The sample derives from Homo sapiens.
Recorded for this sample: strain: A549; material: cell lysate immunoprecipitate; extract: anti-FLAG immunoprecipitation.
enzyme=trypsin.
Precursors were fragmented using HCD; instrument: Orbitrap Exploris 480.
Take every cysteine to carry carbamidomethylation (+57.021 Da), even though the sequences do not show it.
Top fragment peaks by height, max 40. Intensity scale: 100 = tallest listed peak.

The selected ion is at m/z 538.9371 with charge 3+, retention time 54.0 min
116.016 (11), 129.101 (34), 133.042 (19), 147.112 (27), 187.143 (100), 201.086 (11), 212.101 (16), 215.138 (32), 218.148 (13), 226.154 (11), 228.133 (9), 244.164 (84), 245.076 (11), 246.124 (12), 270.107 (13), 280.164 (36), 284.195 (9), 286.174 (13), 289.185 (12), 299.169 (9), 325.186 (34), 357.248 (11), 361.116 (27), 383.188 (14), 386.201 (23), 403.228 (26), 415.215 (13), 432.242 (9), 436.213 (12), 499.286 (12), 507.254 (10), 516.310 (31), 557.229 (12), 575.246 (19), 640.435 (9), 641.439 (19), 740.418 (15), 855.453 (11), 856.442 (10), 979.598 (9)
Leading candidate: no reliable match
Precursor neutral mass: 1613.789 Da